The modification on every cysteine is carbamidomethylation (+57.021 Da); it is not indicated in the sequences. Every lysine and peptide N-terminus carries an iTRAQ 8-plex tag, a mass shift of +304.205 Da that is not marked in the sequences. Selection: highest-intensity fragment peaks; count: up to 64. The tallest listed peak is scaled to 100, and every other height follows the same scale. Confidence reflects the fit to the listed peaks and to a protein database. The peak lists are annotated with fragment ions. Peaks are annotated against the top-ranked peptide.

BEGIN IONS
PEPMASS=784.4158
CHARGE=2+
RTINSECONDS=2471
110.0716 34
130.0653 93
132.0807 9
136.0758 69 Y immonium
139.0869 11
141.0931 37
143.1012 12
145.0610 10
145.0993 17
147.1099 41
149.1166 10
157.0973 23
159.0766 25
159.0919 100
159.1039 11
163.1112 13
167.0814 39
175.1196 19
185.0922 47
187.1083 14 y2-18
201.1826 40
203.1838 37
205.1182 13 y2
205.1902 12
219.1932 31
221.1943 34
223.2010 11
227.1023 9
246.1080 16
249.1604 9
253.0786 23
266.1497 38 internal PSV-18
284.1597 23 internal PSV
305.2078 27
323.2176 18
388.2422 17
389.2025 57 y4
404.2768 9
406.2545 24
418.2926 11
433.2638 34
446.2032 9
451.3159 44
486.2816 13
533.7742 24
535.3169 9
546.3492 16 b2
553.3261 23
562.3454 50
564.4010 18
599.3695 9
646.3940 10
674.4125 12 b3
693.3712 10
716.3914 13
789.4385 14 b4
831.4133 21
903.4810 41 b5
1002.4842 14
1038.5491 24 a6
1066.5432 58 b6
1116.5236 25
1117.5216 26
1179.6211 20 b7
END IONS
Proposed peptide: QLQDNYIPSVS, very high
Elemental formula: C62[13C]7H110N17[15N]O23; Theoretical neutral mass: 1566.8196 Da; Error: -1.7 ppm; Backbone bonds with an ion: 7 of 10; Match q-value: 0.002

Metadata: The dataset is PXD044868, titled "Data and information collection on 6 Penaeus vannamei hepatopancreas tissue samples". Sample source (organism): Penaeus vannamei. Sample conditions: material: hepatopancreas; treatment: white spot syndrome virus infection; time: 12 h post infection. Proteolysis was carried out with trypsin. MS instrument: Q Exactive HF.